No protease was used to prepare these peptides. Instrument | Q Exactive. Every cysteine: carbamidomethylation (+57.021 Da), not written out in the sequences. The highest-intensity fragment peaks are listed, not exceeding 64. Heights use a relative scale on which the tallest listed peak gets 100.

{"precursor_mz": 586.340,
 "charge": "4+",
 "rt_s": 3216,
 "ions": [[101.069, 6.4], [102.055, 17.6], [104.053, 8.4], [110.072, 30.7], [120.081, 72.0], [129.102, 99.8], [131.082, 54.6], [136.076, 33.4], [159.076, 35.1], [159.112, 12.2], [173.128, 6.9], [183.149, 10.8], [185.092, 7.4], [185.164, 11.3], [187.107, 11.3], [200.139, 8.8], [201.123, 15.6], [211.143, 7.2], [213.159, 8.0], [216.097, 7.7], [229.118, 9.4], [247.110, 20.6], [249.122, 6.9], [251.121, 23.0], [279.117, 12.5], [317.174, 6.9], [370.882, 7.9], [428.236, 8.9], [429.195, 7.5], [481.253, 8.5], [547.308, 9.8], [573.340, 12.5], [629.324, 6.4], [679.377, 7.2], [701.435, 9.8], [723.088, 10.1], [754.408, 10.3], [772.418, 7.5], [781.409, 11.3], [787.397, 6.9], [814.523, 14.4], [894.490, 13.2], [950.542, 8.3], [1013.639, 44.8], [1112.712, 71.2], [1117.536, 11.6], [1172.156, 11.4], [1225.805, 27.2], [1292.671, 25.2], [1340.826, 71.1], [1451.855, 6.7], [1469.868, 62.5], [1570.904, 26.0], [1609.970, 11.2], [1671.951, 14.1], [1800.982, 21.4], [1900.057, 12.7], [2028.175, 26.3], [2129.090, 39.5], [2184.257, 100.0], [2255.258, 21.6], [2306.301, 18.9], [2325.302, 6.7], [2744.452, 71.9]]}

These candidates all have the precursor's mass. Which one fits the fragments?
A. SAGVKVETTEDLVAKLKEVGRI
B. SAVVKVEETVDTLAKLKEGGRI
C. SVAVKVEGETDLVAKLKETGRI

Option A. Matches (b and y ions) = 20 for A, 3 for B and 3 for C.

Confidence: 99%
Ions assigned: 102.055 (imm E), 131.082 (a2), 159.076 (b2), 185.164 (internal LV-CO), 200.139 (internal AK), 201.123 (internal VE-CO), 213.159 (internal LV), 216.097 (b3), 229.118 (internal VE), 428.236 (b9-H2O++), 573.340 (y5), 701.435 (y6), 754.408 (b8-H2O), 772.418 (b8), 814.523 (y7), 950.542 (y17++), 1013.639 (y9), 1112.712 (y10), 1117.536 (b11), 1225.805 (y11), 1340.826 (y12), 1451.855 (y13-H2O), 1469.868 (y13), 1570.904 (y14), 1671.951 (y15), 1800.982 (y16), 1900.057 (y17), 2028.175 (y18), 2184.257 (y20), 2255.258 (y21)